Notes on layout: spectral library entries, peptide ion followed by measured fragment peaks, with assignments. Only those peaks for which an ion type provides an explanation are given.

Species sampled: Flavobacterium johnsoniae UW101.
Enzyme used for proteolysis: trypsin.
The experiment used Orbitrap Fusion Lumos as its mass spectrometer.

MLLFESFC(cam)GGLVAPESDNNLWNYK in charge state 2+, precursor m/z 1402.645
217.136 : 4326 a(2)
233.164 : 1874 internal-LF-CO
245.130 : 6367 b(2)
261.158 : 2355 internal-LF
275.079 : 1021 internal-C(cam)GG
277.117 : 2553 internal-FE
301.128 : 1165 internal-WN
310.174 : 2907 y(2)
342.176 : 879 internal-NNL
346.138 : 1568 internal-FES-H2O
358.214 : 4589 b(3)
364.148 : 922 internal-FES
388.163 : 1366 internal-C(cam)GGL
390.201 : 1682 internal-LFE
407.190 : 1111 y(3)-NH3
424.217 : 4360 y(3)
429.159 : 1565 internal-PESD
505.282 : 1065 b(4)
543.202 : 980 internal-PESDN
593.268 : 898 y(4)-NH3
610.295 : 5175 y(4)
657.244 : 2416 internal-PESDNN
721.354 : 1043 b(6)
723.377 : 2490 y(5)
837.419 : 1692 y(6)
934.437 : 917 y(7)-NH3
951.461 : 2717 y(7)
1066.490 : 1075 y(8)
1142.490 : 1061 b(10)
1143.495 : 1153 b(10) 13C
1153.518 : 2531 y(9)
1362.592 : 2578 y(11)-NH3
1379.613 : 9999 y(11)
1433.628 : 1708 y(12)-NH3
1450.650 : 5454 y(12)
1549.713 : 1255 y(13)
1550.719 : 1677 y(13) 13C
Probability correct: 99%

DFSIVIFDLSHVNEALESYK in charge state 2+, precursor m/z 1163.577
201.122 : 1044 internal-SI
213.159 : 893 internal-IV
235.106 : 3337 a(2)
237.133 : 587 internal-HV
244.092 : 531 internal-NE
263.101 : 3930 b(2)
300.190 : 969 internal-SIV
310.175 : 1113 y(2)
322.138 : 608 a(3)
332.123 : 9999 b(3)-H2O
350.133 : 5517 b(3)
376.185 : 509 internal-IFD
397.207 : 2756 y(3)
435.222 : 561 a(4)
437.248 : 543 internal-LSHV
445.206 : 7260 b(4)-H2O
463.217 : 3244 b(4)
508.237 : 587 y(4)-H2O
526.249 : 1173 y(4)
544.273 : 1184 b(5)-H2O
562.285 : 2815 b(5)
639.332 : 1033 y(5)
675.367 : 855 b(6)
695.348 : 584 y(12)^2
710.368 : 1063 y(6)
953.453 : 3864 y(8)
1052.523 : 1492 y(9)
1189.577 : 1504 y(10)
1276.612 : 2705 y(11)
1389.689 : 1105 y(12)
1504.721 : 1217 y(13)
1505.722 : 1318 y(13) 13C
1634.775 : 544 y(14)-NH3
1651.778 : 2600 y(14)
1764.866 : 963 y(15)
1929.950 : 496 b(17)
Probability correct: 99%

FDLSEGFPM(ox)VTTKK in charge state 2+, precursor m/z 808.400
147.112 : 720 y(1)
235.106 : 3950 a(2)
263.101 : 9169 b(2)
274.102 : 2179 internal-SEG
275.207 : 1588 y(2)
298.138 : 990 internal-DLS-H2O
316.149 : 1395 internal-DLS
334.139 : 676 internal-EGF
344.162 : 2676 internal-PM(ox)V
376.254 : 1267 y(3)
410.732 : 1260 y(7)^2
445.209 : 1500 b(4)-H2O
477.301 : 3252 y(4)
546.256 : 1063 internal-PM(ox)VTT
576.369 : 1722 y(5)
674.351 : 1437 internal-PM(ox)VTTK
756.458 : 9999 y(7)-CH4SO
820.454 : 7499 y(7)
903.528 : 1987 y(8)-CH4SO
960.545 : 3791 y(9)-CH4SO
967.523 : 1163 y(8)
1024.543 : 2946 y(9)
1089.585 : 2346 y(10)-CH4SO
1153.586 : 1001 y(10)
1176.616 : 3991 y(11)-CH4SO
1240.617 : 1954 y(11)
1289.701 : 895 y(12)-CH4SO
Probability correct: 99%